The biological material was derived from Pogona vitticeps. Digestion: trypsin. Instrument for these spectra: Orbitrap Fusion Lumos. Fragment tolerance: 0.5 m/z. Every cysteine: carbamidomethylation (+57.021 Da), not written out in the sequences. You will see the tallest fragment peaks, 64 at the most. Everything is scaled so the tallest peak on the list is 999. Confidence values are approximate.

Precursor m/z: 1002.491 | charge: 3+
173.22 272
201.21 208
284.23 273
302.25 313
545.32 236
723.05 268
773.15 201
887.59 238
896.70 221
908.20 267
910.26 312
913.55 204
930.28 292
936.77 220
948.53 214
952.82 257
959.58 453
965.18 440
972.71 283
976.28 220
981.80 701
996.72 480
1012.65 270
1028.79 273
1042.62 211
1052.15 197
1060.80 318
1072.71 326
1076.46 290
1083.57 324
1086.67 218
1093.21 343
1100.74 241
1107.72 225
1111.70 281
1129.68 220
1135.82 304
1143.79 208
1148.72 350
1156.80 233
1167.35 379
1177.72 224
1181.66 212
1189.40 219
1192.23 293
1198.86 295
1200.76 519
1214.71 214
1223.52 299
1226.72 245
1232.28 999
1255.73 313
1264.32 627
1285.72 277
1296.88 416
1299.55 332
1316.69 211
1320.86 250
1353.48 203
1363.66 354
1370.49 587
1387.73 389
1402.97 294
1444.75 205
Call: TVTIKTIETRDGEVVSEAM(ox)QQQHEM(ox)L
Probability: 0.99
Mods: oxidation on M19 and oxidation on M25
Formula: C124H209N35O47S2
Bond coverage: 13 of 25
From protein: Desmin (DES, A0A6J0THG0)
Position in protein: 437-462
Precursor neutral mass: 3004.451 Da
Assigned peaks: 173.22 -> a2 | 201.21 -> b2 | 284.23 -> b3-18 | 302.25 -> b3 | 545.32 -> y4 | 723.05 -> b13^2+ | 930.28 -> b17^2+ | 996.72 -> precursor-18^3+ | 1060.80 -> y18^2+ | 1076.46 -> y8 | 1143.79 -> b10 | 1167.35 -> b21^2+ | 1181.66 -> y20^2+ | 1232.28 -> y21^2+ | 1299.55 -> b23^2+ | 1363.66 -> y11 | 1444.75 -> b13